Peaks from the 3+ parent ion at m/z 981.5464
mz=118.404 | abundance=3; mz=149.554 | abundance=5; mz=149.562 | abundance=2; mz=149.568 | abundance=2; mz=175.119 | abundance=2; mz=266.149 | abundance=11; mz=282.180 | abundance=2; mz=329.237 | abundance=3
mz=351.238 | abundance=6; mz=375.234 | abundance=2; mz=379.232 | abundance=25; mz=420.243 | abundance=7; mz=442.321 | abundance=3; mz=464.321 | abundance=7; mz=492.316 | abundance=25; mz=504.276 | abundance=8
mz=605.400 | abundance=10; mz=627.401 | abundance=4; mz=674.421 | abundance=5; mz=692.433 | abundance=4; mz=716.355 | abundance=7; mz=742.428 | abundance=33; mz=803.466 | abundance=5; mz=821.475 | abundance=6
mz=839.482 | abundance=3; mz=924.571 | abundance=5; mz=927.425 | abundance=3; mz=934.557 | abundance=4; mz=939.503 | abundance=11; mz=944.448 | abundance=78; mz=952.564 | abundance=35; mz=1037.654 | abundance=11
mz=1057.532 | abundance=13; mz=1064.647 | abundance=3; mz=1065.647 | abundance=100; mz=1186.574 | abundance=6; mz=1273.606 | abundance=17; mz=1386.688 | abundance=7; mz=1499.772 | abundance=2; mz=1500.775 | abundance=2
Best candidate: (+229.16)-VLGQDPLIPPALLISEIPMPDESLR (90%)
Mods: a TMT 6/10/11-plex tag on the N-terminus | Error: -7.7 ppm | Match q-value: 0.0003 | Protein: Phospho-2-dehydro-3-deoxyheptonate aldolase (CTHT_0044960, G0S988) | Residues: 16-40 | Protein's organism: Chaetomium thermophilum | Observed mass: 2941.617 Da | Order not fixed by the main ion series: G3-Q4, P9-L12, P18-M19, P20-D21, S23-L24
Labelled peaks: 175.12 y1; 375.23 y3; 504.28 y4; 716.36 y6; 944.45 y8; 1057.53 y9; 1186.57 y10; 1273.61 y11; 1386.69 y12; 1499.77 y13; 939.50 y17++; 329.24 b1; 442.32 b2; 627.40 b4; 742.43 b5; 839.48 b6; 952.56 b7; 1065.65 b8; 927.43 y8-NH3; 821.48 b6-H2O; 934.56 b7-H2O; 924.57 a7; 1037.65 a8; 266.15 int(PPA); 282.18 int(PAL); 379.23 int(IPPA); 492.32 int(PPALL); 605.40 int(PPALLI); 1500.78 y13 M+1

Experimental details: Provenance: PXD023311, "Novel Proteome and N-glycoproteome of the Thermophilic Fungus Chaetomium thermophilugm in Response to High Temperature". The sample is from Thermochaetoides thermophila. Recorded for this sample: strain: CGMCC 3.17990; material: mycelium; medium: CCM medium; time: 3 days growth; temperature: 30, 50 and 55 °C mixed in one TMT set; fraction: 7. Enzyme used for proteolysis: trypsin. How were the spectra acquired? On Q Exactive Plus, using HCD.